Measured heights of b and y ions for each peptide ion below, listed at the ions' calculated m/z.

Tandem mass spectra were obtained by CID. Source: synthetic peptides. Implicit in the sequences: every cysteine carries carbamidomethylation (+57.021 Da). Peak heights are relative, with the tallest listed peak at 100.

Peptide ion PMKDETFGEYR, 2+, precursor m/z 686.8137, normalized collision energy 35
229.1005 9 b2
301.1361 7 b5^2
336.1610 1 y5^2
338.1823 55 y2
357.1955 17 b3
425.1942 3 b7^2
451.2061 3 y7^2
467.2249 2 y3
472.2224 17 b4
508.7196 7 y8^2
518.2262 5 b9^2
524.2463 35 y4
572.7671 100 y9^2
599.7579 14 b10^2
601.2650 18 b5
638.2874 22 y10^2
671.3148 15 y5
702.3127 15 b6
772.3624 49 y6
849.3811 8 b7
901.4050 60 y7
906.4026 2 b8
1016.4319 93 y8
1035.4452 33 b9
1144.5270 47 y9
1198.5085 5 b10
1275.5674 2 y10

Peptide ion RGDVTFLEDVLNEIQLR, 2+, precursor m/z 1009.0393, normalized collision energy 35
288.2030 1 y2
329.1568 10 b3
416.2616 1 y3
428.2252 2 b4
459.7376 1 b8^2
517.2511 1 b9^2
529.2729 20 b5
529.3456 20 y4
550.3090 1 y9^2
566.7853 1 b10^2
623.3273 1 b11^2
658.3882 4 y5
671.3723 1 y11^2
676.3413 5 b6
680.3488 1 b12^2
744.8701 8 b13^2
744.9065 8 y12^2
772.4312 7 y6
789.4254 11 b7
795.4303 1 y13^2
801.4121 1 b14^2
844.9645 1 y14^2
865.4414 1 b15^2
885.5153 6 y7
902.4780 2 y15^2
918.4680 22 b8
930.9887 2 y16^2
984.5837 100 y8
1033.4949 88 b9
1099.6106 23 y9
1132.5634 11 b10
1228.6532 9 y10
1245.6473 11 b11
1341.7373 8 y11
1359.6903 6 b12
1488.7329 31 b13
1488.8057 31 y12
1589.8534 10 y13
1601.8170 8 b14
1688.9218 32 y14
1729.8755 5 b15
1803.9487 3 y15
1842.9596 9 b16
1860.9702 7 y16

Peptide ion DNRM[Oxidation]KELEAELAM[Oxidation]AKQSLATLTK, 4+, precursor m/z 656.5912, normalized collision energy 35
221.1077 1 b5^3
230.0771 3 b2
248.1605 9 y2
264.1219 1 b6^3
267.1105 1 b4^2
267.1683 1 y5^2
323.7103 3 y6^2
331.1580 3 b5^2
344.8308 3 b8^3
354.2169 9 y10^3
361.2445 5 y3
367.2263 5 y7^2
368.5099 4 b9^3
386.1783 16 b3
395.6793 15 b6^2
403.2287 3 y11^3
411.5240 8 b10^3
426.9077 4 y12^3
431.2556 4 y8^2
452.2213 21 b7^2
462.2922 12 y4
464.6024 7 y13^3
495.3031 11 y9^2
507.6166 10 y14^3
516.7426 21 b8^2
521.9095 13 b13^3
530.8217 13 y10^2
533.2137 24 b4
533.3293 24 y5
545.5886 9 b14^3
552.2611 14 b9^2
574.3098 10 y16^3
604.3394 20 y11^2
612.0045 92 y17^3
616.7824 29 b10^2
630.9731 21 b16^3
646.4134 16 y6
659.9838 4 b17^3
661.3086 9 b5
673.3245 18 b11^2
696.4000 43 y13^2
697.6785 24 b18^3
697.7170 24 y19^3
708.8430 30 b12^2
721.3575 14 b19^3
733.4454 48 y7
746.7288 16 y20^3
755.0401 27 b20^3
760.9213 56 y14^2
782.3607 45 b13^2
790.3512 19 b6
792.7347 15 b21^3
796.4398 100 y15^2
798.7626 33 y21^3
817.8793 49 b14^2
826.4174 32 b22^3
860.9611 31 y16^2
861.5040 85 y8
881.9268 14 b15^2
903.4353 11 b7
917.5032 40 y17^2
945.9561 4 b16^2
982.0245 8 y18^2
989.4720 6 b17^2
989.5990 6 y9
1032.4779 5 b8
1046.0140 3 b18^2
1046.0719 3 y19^2
1060.6361 7 y10
1081.5326 5 b19^2
1103.5150 3 b9
1119.5896 1 y20^2
1132.0565 5 b20^2
1188.5985 1 b21^2
1197.6401 1 y21^2
1207.6715 2 y11
1232.5576 1 b10
1278.7086 1 y12
1345.6416 1 b11
1391.7926 1 y13
1416.6787 1 b12
1520.8352 1 y14
1563.7141 1 b13
1591.8723 1 y15

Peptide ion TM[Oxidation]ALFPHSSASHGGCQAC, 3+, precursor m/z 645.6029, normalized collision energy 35
249.0903 5 b2
250.0856 4 y2
320.1275 4 b3
378.1442 1 y3
395.1420 1 y7^2
407.6995 3 b7^2
433.2115 4 b4
451.2155 1 b8^2
474.1765 2 y9^2
494.7315 1 b9^2
517.6926 1 y10^2
530.2501 2 b10^2
538.1748 1 y4
561.2086 4 y11^2
573.7661 1 b11^2
580.2800 8 b5
595.1963 1 y5
629.7380 2 y12^2
652.2178 1 y6
670.8062 2 b13^2
677.3327 1 b6
678.2644 12 y13^2
699.3170 2 b14^2
751.7986 14 y14^2
789.2767 1 y7
808.3406 14 y15^2
814.3916 1 b7
843.8592 97 y16^2
876.3087 1 y8
878.8801 100 b17^2
901.4236 1 b8
947.3458 1 y9
1034.3778 1 y10
1059.4928 1 b10
1121.4099 2 y11
1146.5248 1 b11
1258.4688 1 y12
1283.5837 1 b12
1340.6052 1 b13
1355.5215 1 y13

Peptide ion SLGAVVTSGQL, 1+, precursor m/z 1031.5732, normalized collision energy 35
317.1819 1 y3
329.1819 2 b4
404.2140 2 y4
428.2504 9 b5
505.2617 23 y5
527.3188 15 b6
604.3301 27 y6
628.3665 13 b7
703.3985 6 y7
715.3985 16 b8
772.4199 15 b9
774.4356 2 y8
831.4570 20 y9
900.4785 100 b10
944.5411 1 y10

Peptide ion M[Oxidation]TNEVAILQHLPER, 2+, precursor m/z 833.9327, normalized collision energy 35
249.0903 2 b2
304.1616 2 y2
363.1333 3 b3
401.2143 80 y3
492.1759 14 b4
503.2956 1 y8^2
514.2984 46 y4
577.2872 1 b10^2
588.3484 6 y10^2
591.2443 10 b5
651.3573 60 y5
652.8697 13 y11^2
662.2814 10 b6
682.3556 3 b12^2
709.8912 19 y12^2
760.4150 6 y13^2
775.3655 14 b7
779.4158 90 y6
888.4495 9 b8
892.4999 96 y7
1005.5840 51 y8
1016.5081 9 b9
1076.6211 100 y9
1153.5670 29 b10
1175.6896 32 y10
1266.6511 86 b11
1304.7321 11 y11
1363.7039 2 b12
1418.7750 5 y12
1492.7465 9 b13
1519.8228 2 y13

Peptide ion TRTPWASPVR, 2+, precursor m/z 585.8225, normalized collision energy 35
175.1190 17 y1
258.1561 23 b2
265.1583 1 y5^2
274.1874 1 y2
357.1901 14 b6^2
358.1979 11 y6^2
359.2037 15 b3
371.2401 13 y3
406.7243 12 y7^2
449.2325 6 b8^2
456.2565 3 b4
457.2481 10 y8^2
458.2722 17 y4
498.7667 9 b9^2
529.3093 26 y5
535.2987 13 y9^2
642.3358 9 b5
713.3729 21 b6
715.3886 12 y6
800.4050 39 b7
812.4413 100 y7
897.4577 5 b8
913.4890 73 y8
996.5261 59 b9

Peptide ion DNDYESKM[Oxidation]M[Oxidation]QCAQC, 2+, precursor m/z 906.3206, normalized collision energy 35
307.1071 7 y2
345.1041 8 b3
378.1442 7 y3
500.1898 1 b8^2
508.1674 6 b4
538.1748 16 y4
573.7075 1 b9^2
588.2192 1 y9^2
637.2100 19 b5
652.7405 2 y10^2
666.2334 10 y5
717.7521 7 b11^2
724.2421 10 b6
734.2722 17 y11^2
753.2707 15 b12^2
791.7856 11 y12^2
813.2688 10 y6
817.3000 100 b13^2
848.8071 6 y13^2
852.3370 12 b7
960.3042 17 y7
999.3724 11 b8
1088.3992 16 y8
1146.4078 16 b9
1175.4312 47 y9
1274.4664 33 b10
1304.4738 16 y10
1434.4971 20 b11
1467.5371 2 y11
1505.5342 35 b12
1582.5641 1 y12
1633.5928 5 b13

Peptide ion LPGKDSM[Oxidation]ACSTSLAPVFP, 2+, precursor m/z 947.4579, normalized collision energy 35
263.1390 1 y2
268.1656 1 b3
362.2074 1 y3
396.2605 1 b4
459.2602 33 y4
511.2875 4 b5
530.2973 11 y5
532.2310 2 b10^2
598.3195 4 b6
626.2708 5 b12^2
643.3813 4 y6
682.8129 5 b13^2
718.3314 10 b14^2
745.3549 13 b7
766.8578 8 b15^2
813.8787 7 y15^2
816.3920 75 b8
831.4611 9 y8
842.3895 16 y16^2
889.9262 74 b17^2
890.9158 51 y17^2
918.4931 8 y9
976.4227 8 b9
1063.4547 4 b10
1078.5238 5 y10
1149.5609 5 y11
1164.5023 7 b11
1251.5344 8 b12
1296.5963 1 y12
1364.6184 22 b13
1383.6283 3 y13
1435.6555 100 b14
1498.6553 1 y14
1626.7502 1 y15
1631.7767 15 b16
1683.7717 1 y16

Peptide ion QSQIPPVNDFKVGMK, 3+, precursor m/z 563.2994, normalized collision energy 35
168.0910 1 y3^2
216.0979 1 b2
278.1533 1 y2
335.1747 1 y3
344.1565 1 b3
355.2069 3 y6^2
434.2432 2 y4
457.2405 2 b4
469.7419 3 y8^2
519.2761 2 y9^2
554.2933 11 b5
562.3381 1 y5
567.8024 1 y10^2
616.3288 100 y11^2
651.3461 3 b6
672.8708 6 y12^2
677.3617 1 b12^2
705.8724 1 b13^2
709.4066 1 y6
736.9001 6 y13^2
750.4145 1 b7
771.3927 4 b14^2
780.4161 4 y14^2
824.4335 1 y7
864.4574 1 b8
938.4764 2 y8
979.4843 1 b9
1037.5448 1 y9
1134.5975 1 y10
1231.6504 1 y11